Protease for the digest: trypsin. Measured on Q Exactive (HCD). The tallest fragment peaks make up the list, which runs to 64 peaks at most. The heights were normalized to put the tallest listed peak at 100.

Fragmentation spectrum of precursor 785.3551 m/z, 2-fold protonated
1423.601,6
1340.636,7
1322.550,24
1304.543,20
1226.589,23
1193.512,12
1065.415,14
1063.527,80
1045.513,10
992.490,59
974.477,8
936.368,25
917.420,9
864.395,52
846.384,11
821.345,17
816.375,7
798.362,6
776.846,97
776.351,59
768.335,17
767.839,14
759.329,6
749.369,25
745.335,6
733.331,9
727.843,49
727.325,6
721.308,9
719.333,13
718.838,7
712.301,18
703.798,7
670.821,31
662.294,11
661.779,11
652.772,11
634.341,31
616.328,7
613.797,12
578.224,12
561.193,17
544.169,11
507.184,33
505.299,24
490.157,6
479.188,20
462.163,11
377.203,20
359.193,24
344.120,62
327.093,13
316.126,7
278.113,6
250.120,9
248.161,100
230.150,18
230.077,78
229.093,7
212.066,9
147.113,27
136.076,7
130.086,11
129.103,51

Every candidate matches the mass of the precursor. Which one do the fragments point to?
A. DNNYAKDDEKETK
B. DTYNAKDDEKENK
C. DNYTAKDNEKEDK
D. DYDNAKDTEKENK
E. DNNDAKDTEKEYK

Final answer: A, DNNYAKDDEKETK.

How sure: 99%
Annotated peaks: 147.113 y1, 248.161 y2, 377.203 y3, 505.299 y4, 634.341 y5, 749.369 y6, 864.395 y7, 992.490 y8, 1063.527 y9, 1226.589 y10, 613.797 y10++, 1340.636 y11, 670.821 y11++, 727.843 y12++, 230.077 b2, 344.120 b3, 507.184 b4, 578.224 b5, 821.345 b7, 936.368 b8, 1065.415 b9, 1193.512 b10, 1322.550 b11, 661.779 b11++, 1423.601 b12, 712.301 b12++, 129.103 y1-H2O, 130.086 y1-NH3, 230.150 y2-H2O, 359.193 y3-H2O, 616.328 y5-H2O, 846.384 y7-H2O, 974.477 y8-H2O, 1045.513 y9-H2O, 718.838 y12-H2O++, 719.333 y12-NH3++, 212.066 b2-H2O, 327.093 b3-NH3, 490.157 b4-NH3, 561.193 b5-NH3, 1304.543 b11-H2O, 652.772 b11-H2O++, 316.126 a3, 479.188 a4, 776.351 parent-H2O++, 776.846 parent-NH3++, 229.093 int(NN), 250.120 int(NY-CO), 278.113 int(NY), 136.076 imm Y